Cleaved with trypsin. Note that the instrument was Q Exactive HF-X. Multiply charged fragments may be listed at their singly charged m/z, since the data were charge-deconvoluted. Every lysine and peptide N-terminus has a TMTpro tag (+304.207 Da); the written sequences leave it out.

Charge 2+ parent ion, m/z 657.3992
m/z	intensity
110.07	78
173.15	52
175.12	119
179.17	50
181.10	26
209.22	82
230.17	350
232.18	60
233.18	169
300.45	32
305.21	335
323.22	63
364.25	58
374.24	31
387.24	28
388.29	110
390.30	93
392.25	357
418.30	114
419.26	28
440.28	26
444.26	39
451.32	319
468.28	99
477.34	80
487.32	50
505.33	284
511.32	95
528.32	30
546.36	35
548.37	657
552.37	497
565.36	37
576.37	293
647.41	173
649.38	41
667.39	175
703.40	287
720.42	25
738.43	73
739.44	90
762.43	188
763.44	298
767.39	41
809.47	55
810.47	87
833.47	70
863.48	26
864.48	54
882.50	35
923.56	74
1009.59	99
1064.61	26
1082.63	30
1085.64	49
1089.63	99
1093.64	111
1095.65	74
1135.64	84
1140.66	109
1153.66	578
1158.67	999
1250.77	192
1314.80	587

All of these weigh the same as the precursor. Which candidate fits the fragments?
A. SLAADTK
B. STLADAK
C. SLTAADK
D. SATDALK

A (SLAADTK). Count of matched b and y ions: 11 for A, 3 for B, 5 for C and 3 for D.

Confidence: secure
Assignments: 305.21 -> intact tag | 364.25 -> a1 | 392.25 -> b1 | 451.32 -> y1 | 477.34 -> a2 | 487.32 -> b2-H2O | 505.33 -> b2 | 548.37 -> a3 | 552.37 -> y2 | 576.37 -> b3 | 647.41 -> b4 | 649.38 -> y3-H2O | 667.39 -> y3 | 720.42 -> y4-H2O | 738.43 -> y4 | 762.43 -> b5 | 809.47 -> y5 | 863.48 -> b6